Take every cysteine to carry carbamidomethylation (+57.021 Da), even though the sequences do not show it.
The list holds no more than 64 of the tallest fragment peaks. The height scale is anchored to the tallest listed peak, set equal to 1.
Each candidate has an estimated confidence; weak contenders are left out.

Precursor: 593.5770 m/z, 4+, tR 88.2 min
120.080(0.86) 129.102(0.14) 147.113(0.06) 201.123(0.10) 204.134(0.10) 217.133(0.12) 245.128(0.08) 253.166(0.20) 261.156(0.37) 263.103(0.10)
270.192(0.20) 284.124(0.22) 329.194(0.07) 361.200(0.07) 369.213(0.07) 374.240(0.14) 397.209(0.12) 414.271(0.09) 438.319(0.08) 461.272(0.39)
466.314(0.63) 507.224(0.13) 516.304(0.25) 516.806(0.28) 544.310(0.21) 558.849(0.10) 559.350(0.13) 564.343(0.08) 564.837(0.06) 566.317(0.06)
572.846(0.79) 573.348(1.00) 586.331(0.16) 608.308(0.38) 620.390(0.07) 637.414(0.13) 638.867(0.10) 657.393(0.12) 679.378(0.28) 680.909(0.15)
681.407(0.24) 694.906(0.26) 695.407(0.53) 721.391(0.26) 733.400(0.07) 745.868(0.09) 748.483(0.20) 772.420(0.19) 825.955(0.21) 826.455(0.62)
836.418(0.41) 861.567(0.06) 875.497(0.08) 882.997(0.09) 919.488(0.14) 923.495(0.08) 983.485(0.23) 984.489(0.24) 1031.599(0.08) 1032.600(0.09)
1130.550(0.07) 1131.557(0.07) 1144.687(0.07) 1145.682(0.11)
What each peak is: 120.080 imm F; 129.102 y1-H2O; 147.113 y1; 201.123 int. SI; 204.134 y2; 217.133 int. PF-CO; 245.128 int. PF; 253.166 b2-NH3; 261.156 y3; 263.103 int. FD; 270.192 b2; 284.124 int. PAD; 361.200 y7(2+); 374.240 y4; 397.209 int. PADL; 438.319 a4; 461.272 y5; 466.314 b4; 507.224 int. PFFD; 516.304 b10(2+); 516.806 b10(2+) isotope; 544.310 y6-CH4SO; 572.846 b11(2+); 573.348 b11(2+) isotope; 608.308 y6; 620.390 b6; 657.393 y7-CH4SO; 694.906 b13(2+); 721.391 y7; 748.483 b7; 772.420 y8-CH4SO; 825.955 b15(2+); 836.418 y8; 919.488 y9-CH4SO; 983.485 y9; 984.489 y9 isotope; 1031.599 b10; 1032.600 b10 isotope; 1130.550 y10; 1131.557 y10 isotope; 1144.687 b11
Proposed sequence: LRPVPGKPADLPFFDLM(+15.99)SIGGK, 0.99
Chemical formula: C110H175N27O29S; Theoretical neutral mass: 2370.2770 Da; Matched intensity: 74%; Bonds covered: 16 of 21; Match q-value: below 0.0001; Protein match: Protoporphyrinogen oxidase (KIW84_064321, A0A9D5A5Z7)

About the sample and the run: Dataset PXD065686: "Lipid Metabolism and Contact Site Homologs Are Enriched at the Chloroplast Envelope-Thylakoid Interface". Species of origin: Lathyrus oleraceus. Recorded for this sample: material: chloroplast membrane fraction; extract: sucrose gradient membrane fraction, in-gel tryptic digest. Digestion enzyme: trypsin. Tandem mass spectra were obtained on Orbitrap Eclipse.